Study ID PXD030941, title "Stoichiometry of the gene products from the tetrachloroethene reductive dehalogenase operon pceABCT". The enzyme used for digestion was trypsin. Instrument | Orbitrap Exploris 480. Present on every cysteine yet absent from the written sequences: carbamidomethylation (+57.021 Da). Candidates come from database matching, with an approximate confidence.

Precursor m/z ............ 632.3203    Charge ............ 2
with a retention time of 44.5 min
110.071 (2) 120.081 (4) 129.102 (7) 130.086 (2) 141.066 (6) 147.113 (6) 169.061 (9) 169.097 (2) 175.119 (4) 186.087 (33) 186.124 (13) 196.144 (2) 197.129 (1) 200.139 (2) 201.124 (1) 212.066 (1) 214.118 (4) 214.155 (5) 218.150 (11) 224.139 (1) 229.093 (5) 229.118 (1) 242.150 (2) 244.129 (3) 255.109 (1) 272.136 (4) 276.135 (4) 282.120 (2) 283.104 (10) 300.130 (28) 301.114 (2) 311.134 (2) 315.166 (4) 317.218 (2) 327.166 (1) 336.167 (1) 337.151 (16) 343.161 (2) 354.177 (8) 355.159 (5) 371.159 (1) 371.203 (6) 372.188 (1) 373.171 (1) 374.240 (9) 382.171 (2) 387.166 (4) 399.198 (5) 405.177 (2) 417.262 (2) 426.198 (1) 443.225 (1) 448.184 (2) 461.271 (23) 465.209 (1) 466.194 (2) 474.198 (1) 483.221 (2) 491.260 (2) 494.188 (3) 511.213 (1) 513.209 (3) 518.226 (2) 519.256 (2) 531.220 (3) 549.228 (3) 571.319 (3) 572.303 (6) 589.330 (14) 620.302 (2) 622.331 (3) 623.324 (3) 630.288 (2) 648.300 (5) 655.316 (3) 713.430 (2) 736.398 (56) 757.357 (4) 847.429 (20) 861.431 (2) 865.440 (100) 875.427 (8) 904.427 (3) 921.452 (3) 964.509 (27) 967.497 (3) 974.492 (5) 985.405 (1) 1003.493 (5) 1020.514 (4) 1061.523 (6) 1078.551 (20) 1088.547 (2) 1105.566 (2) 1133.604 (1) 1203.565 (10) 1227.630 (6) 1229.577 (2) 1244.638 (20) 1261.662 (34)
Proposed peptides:
1. ANNVEFQSGVAK, very strong
PTMs: none; Precursor neutral mass: 1262.626 Da
Explained peaks: 120.08 [immonium F], 129.10 [y1-H2O], 130.09 [y1-NH3], 147.11 [y1], 169.06 [b2-NH3], 186.09 [b2], 186.12 [int NV-CO], 200.14 [y2-H2O], 201.12 [y2-NH3], 214.12 [int NV], 218.15 [y2], 229.09 [int NN], 229.12 [int VE], 244.13 [int SGV], 272.14 [a3], 276.14 [int FQ], 282.12 [b3-H2O], 283.10 [b3-NH3], 300.13 [b3], 315.17 [int SGVA], 317.22 [y3], 343.16 [int NVE], 371.20 [a4], 372.19 [int QSGV], 374.24 [y4], 382.17 [b4-NH3], 387.17 [int EFQ-H2O], 399.20 [b4], 405.18 [int EFQ], 461.27 [y5], 511.21 [b5-NH3], 571.32 [y6-H2O], 572.30 [y6-NH3], 589.33 [y6], 736.40 [y7], 847.43 [y8-H2O], 865.44 [y8], 964.51 [y9], 1061.52 [y10-NH3], 1078.55 [y10]